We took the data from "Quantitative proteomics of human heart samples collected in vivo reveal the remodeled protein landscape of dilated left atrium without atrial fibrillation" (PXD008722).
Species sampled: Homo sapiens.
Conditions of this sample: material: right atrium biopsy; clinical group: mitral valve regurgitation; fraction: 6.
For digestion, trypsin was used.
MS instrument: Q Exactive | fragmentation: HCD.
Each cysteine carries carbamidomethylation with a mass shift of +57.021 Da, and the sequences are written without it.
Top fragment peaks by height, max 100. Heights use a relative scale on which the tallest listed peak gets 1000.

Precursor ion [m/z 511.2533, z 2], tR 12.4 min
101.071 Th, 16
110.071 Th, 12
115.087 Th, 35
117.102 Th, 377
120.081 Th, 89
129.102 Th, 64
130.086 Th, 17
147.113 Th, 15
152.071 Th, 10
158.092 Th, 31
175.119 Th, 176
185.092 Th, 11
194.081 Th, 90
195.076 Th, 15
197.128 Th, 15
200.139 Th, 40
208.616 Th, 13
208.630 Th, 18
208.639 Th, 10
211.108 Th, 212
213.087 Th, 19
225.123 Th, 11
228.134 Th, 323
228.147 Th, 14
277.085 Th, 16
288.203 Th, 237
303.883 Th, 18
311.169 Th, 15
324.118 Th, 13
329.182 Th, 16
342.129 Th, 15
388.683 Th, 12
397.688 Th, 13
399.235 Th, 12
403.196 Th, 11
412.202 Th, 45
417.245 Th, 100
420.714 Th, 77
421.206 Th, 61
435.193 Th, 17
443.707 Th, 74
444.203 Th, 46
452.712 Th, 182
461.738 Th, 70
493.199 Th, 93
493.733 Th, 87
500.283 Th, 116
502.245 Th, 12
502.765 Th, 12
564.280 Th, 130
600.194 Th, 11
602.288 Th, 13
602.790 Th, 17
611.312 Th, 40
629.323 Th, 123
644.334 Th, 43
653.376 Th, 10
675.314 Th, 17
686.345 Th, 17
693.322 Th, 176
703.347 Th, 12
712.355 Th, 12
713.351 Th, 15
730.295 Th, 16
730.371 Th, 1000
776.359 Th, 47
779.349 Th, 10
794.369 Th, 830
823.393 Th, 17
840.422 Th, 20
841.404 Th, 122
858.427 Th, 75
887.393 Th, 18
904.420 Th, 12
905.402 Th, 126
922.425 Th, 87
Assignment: VQTEM(ox)ELR
Reliability: confident, 99%
PTMs: oxidation on M5
Formula: C41H72N12O16S
Explained intensity: 69%
Bond coverage: 7 of 7
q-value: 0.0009
From protein: Histone-lysine N-methyltransferase SMYD1 (SMYD1, Q8NB12)
Residues whose order the peaks leave open: none
Matched peaks:
101.071,immonium Q
158.092,y1-NH3
175.119,y1
200.139,a2
211.108,b2-NH3
228.134,b2
277.085,internal EM(ox)
288.203,y2
311.169,b3-H2O
329.182,b3
388.683,y6-H2O 2+
397.688,y6 2+
399.235,y3-H2O
417.245,y3
452.712,y7-H2O 2+
500.283,y4-CH4SO
502.245,precursor-H2O 2+
564.280,y4
629.323,y5-CH4SO
675.314,y5-H2O
693.322,y5
730.371,y6-CH4SO
776.359,y6-H2O
794.369,y6
858.427,y7-CH4SO
904.420,y7-H2O
905.402,y7-NH3
922.425,y7